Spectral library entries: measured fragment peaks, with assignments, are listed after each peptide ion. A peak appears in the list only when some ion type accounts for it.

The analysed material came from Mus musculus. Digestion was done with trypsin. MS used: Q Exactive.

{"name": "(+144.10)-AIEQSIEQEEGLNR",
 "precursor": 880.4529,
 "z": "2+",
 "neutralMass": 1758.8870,
 "ions": {"101.071": [29.5, "Imm-Q"], "102.056": [23.0, "Imm-E"], "112.087": [14.8, "Imm-R-NH3"], "145.109": [76.2, "whole tag"], "158.092": [22.2, "y1-NH3"], "175.119": [69.8, "y1"], "188.151": [52.4, "a1"], "216.145": [100.0, "b1"], "272.135": [26.8, "y2-NH3"], "289.162": [8.1, "y2"], "298.104": [6.5, "EEG-H2O internal"], "301.234": [18.1, "a2"], "316.114": [9.2, "EEG internal"], "329.230": [44.2, "b2"], "369.141": [19.7, "EQE-H2O internal"], "371.193": [5.0, "IEQ internal"], "387.151": [10.6, "EQE internal"], "402.247": [11.0, "y3"], "430.279": [9.0, "a3"], "442.241": [9.3, "y4-NH3"], "458.225": [5.7, "IEQS internal"], "458.273": [58.4, "b3"], "459.267": [63.4, "y4"], "570.300": [8.5, "y5-H2O"], "586.331": [18.9, "b4"], "588.310": [29.3, "y5"], "655.353": [30.9, "b5-H2O"], "673.364": [13.8, "b5"], "717.353": [7.5, "y6"], "828.384": [9.1, "y7-NH3"], "845.413": [20.8, "y7"], "956.440": [7.0, "y8-H2O"], "974.451": [21.6, "y8"], "1087.536": [15.9, "y9"], "1174.568": [24.7, "y10"], "1285.600": [11.9, "y11-NH3"], "1302.627": [7.8, "y11"], "1431.677": [7.9, "y12"]}}
Conf.: 99%

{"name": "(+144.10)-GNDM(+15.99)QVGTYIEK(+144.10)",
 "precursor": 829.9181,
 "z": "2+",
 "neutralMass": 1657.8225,
 "ions": {"101.071": [6.7, "Imm-Q"], "102.055": [11.5, "Imm-E"], "136.076": [38.9, "Imm-Y"], "145.109": [28.3, "whole tag"], "174.136": [14.4, "a1"], "202.130": [11.8, "b1"], "258.145": [4.3, "VGT internal"], "288.178": [9.7, "a2"], "291.214": [100.0, "y1"], "316.173": [29.6, "b2"], "402.247": [22.8, "y2-H2O"], "414.172": [5.4, "b3-NH3"], "420.257": [28.0, "y2"], "431.201": [86.3, "b3"], "514.238": [51.9, "b4-CH4SO"], "533.343": [15.8, "y3"], "578.237": [9.4, "b4"], "642.295": [24.1, "b5-CH4SO"], "696.403": [8.0, "y4"], "741.363": [8.3, "b6-CH4SO"]}}
Conf.: 99%

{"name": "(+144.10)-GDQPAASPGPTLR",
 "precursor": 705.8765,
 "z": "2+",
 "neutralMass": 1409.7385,
 "ions": {"101.072": [18.1, "Imm-Q"], "112.087": [11.7, "Imm-R-NH3"], "145.109": [41.0, "whole tag"], "174.135": [31.3, "a1"], "175.119": [54.7, "y1"], "202.130": [29.9, "b1"], "271.177": [9.4, "y2-NH3"], "288.203": [4.3, "y2"], "317.157": [100.0, "b2"], "417.221": [13.1, "a3"], "427.206": [3.2, "b3-H2O"], "428.190": [3.9, "b3-NH3"], "445.217": [40.1, "b3"], "469.277": [10.3, "y4-NH3"], "486.303": [4.6, "y4"], "526.299": [5.9, "y5-NH3"], "542.269": [5.2, "b4"], "543.326": [3.5, "y5"], "613.308": [4.8, "b5"], "623.350": [10.6, "y6-NH3"], "640.377": [4.3, "y6"]}}
Conf.: 99%

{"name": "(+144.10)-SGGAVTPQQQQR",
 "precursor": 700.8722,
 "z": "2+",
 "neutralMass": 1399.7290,
 "ions": {"101.071": [58.9, "Imm-Q"], "112.087": [14.2, "Imm-R-NH3"], "145.109": [21.8, "whole tag"], "158.092": [31.8, "y1-NH3"], "175.119": [48.2, "y1"], "204.144": [16.5, "a1"], "232.140": [13.8, "b1"], "286.151": [16.7, "y2-NH3"], "289.162": [7.2, "b2"], "303.178": [4.2, "y2"], "318.188": [19.7, "a3"], "346.184": [100.0, "b3"], "389.227": [55.7, "a4"], "417.221": [91.1, "b4"], "488.295": [9.9, "a5"], "516.290": [8.6, "b5"], "542.269": [3.7, "y4-NH3"], "599.327": [7.6, "b6-H2O"], "617.337": [4.0, "b6"], "714.393": [3.9, "b7"]}}
Conf.: 99%

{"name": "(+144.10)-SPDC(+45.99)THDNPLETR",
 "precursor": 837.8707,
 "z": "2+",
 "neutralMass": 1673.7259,
 "ions": {"110.072": [59.9, "Imm-H"], "112.087": [19.3, "Imm-R-NH3"], "145.109": [52.0, "whole tag"], "158.093": [43.4, "y1-NH3"], "175.119": [100.0, "y1"], "204.145": [33.9, "a1"], "232.140": [39.0, "b1"], "259.140": [15.5, "y2-NH3"], "276.167": [70.0, "y2"], "301.200": [3.8, "a2"], "325.187": [7.6, "NPL internal"], "340.186": [11.2, "PLE internal"], "354.141": [8.3, "THD internal"], "362.084": [6.0, "PDC(+45.99) internal"], "367.137": [11.6, "HDN internal"], "405.210": [6.5, "y3"], "444.221": [17.9, "b3"], "454.231": [4.6, "NPLE internal"], "464.188": [4.4, "HDNP internal"], "468.185": [6.2, "THDN internal"], "503.138": [11.3, "DC(+45.99)TH internal"], "518.293": [3.8, "y4"], "598.320": [7.8, "y5-NH3"], "615.347": [32.7, "y5"], "712.362": [22.8, "y6-NH3"], "715.217": [9.1, "PDC(+45.99)THD internal"], "729.390": [73.6, "y6"], "844.414": [15.0, "y7"], "981.474": [15.3, "y8"], "1443.589": [4.9, "y12"]}}
Conf.: 99%